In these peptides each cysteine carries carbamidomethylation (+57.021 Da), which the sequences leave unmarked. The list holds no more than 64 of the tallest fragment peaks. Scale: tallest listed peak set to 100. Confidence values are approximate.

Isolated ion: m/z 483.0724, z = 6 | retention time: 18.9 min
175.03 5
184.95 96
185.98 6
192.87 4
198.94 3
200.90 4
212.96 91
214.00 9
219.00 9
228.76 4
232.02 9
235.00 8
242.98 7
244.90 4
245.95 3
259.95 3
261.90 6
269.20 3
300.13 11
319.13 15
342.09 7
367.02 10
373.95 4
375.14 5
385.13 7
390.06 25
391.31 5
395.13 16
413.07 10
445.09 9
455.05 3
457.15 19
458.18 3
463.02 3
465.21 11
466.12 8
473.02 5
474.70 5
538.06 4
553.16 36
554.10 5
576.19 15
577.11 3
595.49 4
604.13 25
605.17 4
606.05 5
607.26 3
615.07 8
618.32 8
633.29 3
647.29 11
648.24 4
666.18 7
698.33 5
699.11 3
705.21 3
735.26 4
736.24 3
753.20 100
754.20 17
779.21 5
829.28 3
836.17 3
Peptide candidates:
#1 VLEDFVEIHGKHNERQDDHGYISR, good
Formula: C125H189N39O41
Error: +0.1 ppm
Bond coverage: 8 of 23
Residues the ladder does not order: V1-L2, V6-G20
Peaks accounted for:
  184.95 a2
  212.96 b2
  604.13 b5
  457.15 b4
  576.19 a5
  342.09 b3
  261.90 y2
  375.14 y3
  175.03 y1
  605.17 b5 isotope
  538.06 y4
  458.18 b4 isotope
  829.28 y7-H2O

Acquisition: Sampled organism(s): Mus musculus. Proteins were digested with trypsin. Instrument of acquisition: LTQ Orbitrap Velos. MS2 resolution: low (0.5 m/z tolerance).